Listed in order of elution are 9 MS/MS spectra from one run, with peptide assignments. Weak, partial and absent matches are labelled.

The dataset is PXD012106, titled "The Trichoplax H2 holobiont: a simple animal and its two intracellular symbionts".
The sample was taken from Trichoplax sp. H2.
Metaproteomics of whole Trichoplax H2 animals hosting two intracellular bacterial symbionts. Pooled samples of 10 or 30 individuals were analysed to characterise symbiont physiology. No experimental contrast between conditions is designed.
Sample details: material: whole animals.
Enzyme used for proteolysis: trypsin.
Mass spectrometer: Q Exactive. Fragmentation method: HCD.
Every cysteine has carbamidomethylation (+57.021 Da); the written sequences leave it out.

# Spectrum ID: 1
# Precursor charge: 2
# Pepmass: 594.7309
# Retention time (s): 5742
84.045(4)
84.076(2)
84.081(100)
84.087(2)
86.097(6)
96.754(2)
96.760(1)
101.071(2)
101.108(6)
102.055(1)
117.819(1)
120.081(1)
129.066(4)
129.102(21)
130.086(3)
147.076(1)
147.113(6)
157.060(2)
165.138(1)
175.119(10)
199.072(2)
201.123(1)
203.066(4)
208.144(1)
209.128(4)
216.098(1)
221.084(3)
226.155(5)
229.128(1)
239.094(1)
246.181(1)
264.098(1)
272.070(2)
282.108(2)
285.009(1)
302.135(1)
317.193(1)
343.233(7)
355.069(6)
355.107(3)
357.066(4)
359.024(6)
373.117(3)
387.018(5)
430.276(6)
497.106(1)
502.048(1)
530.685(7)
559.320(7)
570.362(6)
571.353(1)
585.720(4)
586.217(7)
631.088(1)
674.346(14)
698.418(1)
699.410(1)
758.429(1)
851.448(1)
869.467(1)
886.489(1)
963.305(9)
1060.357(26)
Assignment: none found

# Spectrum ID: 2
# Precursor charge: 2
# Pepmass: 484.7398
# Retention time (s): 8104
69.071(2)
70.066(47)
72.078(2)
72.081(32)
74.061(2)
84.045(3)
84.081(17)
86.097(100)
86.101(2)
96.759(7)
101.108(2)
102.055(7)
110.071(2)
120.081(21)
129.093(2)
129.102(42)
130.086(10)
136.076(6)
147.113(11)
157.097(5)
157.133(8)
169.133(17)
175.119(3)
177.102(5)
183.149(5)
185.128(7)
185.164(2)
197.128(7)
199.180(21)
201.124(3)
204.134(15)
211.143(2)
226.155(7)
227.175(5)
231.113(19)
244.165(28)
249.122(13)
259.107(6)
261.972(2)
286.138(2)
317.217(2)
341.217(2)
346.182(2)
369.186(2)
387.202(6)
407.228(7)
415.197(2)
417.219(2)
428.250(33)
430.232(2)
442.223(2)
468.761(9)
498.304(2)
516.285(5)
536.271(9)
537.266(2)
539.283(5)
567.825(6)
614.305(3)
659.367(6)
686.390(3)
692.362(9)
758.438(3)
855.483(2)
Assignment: EFGVEYPK - good, 90%
Explained peaks:
70.066 → immonium P
129.102 → y1-H2O
72.081 → immonium V
244.165 → y2
120.081 → immonium F
84.081 → immonium K-NH3
249.122 → a2
147.113 → y1
130.086 → y1-NH3
692.362 → y6
536.271 → y4
407.228 → y3
226.155 → y2-H2O
102.055 → a1
259.107 → b2-H2O
136.076 → immonium Y
84.045 → immonium E-H2O
101.108 → immonium K
286.138 → int GVE
415.197 → b4-H2O
Probable second peptide in the scan: AIVGIVAGGGR/2 at m/z 485.29, with y1 175.119, b2 185.128, b4 341.217, y4 346.182, y5 417.219, y6 516.285, y8 686.390

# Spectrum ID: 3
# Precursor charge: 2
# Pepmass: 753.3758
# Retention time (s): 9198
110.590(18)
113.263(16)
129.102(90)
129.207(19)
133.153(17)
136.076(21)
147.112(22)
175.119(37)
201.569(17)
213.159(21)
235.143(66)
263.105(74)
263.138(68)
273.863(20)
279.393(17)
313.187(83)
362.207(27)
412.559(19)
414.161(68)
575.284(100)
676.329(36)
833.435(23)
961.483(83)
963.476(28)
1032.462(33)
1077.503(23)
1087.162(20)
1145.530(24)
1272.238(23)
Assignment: not identified

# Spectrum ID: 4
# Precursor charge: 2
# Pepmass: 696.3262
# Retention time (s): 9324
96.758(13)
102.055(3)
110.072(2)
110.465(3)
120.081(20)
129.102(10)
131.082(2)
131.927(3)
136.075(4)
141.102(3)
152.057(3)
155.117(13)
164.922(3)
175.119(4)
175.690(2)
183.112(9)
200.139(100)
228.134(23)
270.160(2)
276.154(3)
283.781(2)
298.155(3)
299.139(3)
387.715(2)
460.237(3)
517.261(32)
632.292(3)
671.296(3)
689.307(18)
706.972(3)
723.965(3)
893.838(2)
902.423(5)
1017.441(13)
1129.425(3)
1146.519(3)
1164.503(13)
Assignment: no confident match

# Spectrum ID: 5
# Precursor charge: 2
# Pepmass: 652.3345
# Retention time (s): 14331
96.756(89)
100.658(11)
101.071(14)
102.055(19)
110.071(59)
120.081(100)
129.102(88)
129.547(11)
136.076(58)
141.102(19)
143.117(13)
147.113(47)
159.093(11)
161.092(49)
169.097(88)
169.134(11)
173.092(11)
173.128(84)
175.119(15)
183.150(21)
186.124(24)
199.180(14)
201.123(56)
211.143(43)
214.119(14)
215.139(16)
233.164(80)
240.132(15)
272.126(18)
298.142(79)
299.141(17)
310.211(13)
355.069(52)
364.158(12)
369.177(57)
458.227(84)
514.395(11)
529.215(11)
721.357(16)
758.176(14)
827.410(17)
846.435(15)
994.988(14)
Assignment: none found

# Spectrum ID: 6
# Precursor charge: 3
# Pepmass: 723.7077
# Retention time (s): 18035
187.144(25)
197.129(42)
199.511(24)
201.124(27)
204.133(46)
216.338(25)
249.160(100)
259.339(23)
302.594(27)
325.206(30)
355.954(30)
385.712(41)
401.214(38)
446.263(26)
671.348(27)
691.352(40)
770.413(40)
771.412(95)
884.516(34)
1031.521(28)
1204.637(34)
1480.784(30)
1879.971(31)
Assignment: none found

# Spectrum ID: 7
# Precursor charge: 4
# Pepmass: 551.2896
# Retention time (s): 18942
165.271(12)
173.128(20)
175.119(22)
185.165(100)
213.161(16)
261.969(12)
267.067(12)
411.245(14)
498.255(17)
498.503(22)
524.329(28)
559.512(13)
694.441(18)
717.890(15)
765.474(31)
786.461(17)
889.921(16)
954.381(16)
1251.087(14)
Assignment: no peptide assigned

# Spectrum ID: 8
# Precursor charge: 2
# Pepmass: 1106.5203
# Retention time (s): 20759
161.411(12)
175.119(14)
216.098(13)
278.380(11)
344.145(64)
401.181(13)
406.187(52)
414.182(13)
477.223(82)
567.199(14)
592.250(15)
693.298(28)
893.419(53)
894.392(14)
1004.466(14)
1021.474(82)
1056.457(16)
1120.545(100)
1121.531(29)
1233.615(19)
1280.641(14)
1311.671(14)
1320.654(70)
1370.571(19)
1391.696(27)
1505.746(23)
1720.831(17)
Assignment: none found

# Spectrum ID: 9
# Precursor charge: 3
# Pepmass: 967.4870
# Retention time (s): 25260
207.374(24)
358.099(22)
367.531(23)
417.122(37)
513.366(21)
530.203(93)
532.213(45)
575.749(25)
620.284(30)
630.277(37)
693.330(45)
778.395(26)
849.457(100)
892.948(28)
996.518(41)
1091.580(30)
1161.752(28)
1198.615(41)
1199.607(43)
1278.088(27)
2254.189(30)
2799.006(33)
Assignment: GFPPETSLEQIENFITTFGQVNYIR - tentative, 60%; something else - tentative, 40%
Explained peaks:
849.457 → y7
1199.607 → b11
996.518 → y8
1198.615 → y10
2254.189 → y19-H2O
778.395 → y13-NH3^2